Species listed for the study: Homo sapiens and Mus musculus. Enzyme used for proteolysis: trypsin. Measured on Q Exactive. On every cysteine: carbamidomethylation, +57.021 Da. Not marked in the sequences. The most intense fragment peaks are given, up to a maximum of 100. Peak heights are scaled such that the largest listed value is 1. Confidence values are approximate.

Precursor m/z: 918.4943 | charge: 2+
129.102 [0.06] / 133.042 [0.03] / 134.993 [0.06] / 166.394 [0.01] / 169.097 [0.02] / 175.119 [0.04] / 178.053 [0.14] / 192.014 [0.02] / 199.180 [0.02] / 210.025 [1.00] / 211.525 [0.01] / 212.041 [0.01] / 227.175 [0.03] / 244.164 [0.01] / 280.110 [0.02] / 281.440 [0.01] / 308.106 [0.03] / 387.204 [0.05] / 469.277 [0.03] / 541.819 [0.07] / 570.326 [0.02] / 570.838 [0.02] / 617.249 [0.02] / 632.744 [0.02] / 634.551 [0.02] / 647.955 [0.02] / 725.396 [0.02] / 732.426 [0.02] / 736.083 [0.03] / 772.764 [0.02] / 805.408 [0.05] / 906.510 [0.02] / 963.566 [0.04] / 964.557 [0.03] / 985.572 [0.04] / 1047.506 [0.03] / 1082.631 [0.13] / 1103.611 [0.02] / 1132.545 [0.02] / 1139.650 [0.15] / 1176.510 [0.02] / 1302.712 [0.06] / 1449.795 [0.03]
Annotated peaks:
175.12,y1 +R
732.43,y7
985.57,y10 +PGV
1082.63,y11 +P
541.82,y11^2
1139.65,y12 +G
570.33,y12^2
1302.71,y13 +Y
1449.80,y14 +F
725.40,y14^2
805.41,y15^2 +C
227.18,b2 +IL
387.20,b3 +C
199.18,a2
133.04,C(cam) immonium
Potential peptides:
1. ILCFYGPPGVGKTSIAR - confident, 99%
Modified residues: only the fixed ones
Calculated monoisotopic mass: 1834.9764 Da
Intensity explained: 30%
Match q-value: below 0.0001
Protein: Lon protease homolog, mitochondrial (LONP1, P36776)
Protein positions: 518-534